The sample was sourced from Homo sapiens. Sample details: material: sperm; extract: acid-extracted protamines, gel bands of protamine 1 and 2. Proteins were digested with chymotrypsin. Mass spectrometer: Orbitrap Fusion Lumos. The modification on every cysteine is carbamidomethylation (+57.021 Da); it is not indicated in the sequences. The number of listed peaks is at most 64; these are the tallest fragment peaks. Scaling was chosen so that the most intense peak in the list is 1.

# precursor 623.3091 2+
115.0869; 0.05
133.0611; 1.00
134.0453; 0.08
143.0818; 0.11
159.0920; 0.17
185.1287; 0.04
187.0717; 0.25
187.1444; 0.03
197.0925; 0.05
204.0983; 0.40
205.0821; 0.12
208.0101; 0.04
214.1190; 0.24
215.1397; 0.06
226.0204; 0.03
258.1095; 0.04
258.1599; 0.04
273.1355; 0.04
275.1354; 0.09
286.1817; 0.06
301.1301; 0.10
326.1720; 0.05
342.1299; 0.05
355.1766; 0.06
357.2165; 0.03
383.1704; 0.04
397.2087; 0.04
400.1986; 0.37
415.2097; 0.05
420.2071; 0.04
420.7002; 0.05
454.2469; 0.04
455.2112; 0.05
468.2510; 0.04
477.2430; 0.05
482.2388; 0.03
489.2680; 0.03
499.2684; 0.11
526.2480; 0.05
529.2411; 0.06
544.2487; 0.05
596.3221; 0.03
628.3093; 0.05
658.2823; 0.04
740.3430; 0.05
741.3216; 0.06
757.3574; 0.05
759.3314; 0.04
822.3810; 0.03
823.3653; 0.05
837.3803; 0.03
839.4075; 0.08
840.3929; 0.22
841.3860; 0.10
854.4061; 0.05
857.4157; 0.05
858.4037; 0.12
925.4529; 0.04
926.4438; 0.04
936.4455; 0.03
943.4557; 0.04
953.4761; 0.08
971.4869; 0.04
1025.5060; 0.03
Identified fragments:
133.0611 → y1 +N
204.0983 → y2 +A
258.1599 → b2 +TR
415.2097 → b7++
943.4557 → b8 +N
187.0717 → y2-NH3
925.4529 → b8-H2O
1025.5060 → b9-NH3
Top candidate: TRGRNPM(+15.99)NVAN
Reliability: secure, 99%
Monoisotopic mass: 1244.6044 Da
Mass error: -0.6 ppm
Backbone bonds with an ion: 5 of 10
Residues the ladder does not order: T1-R2, G3-M7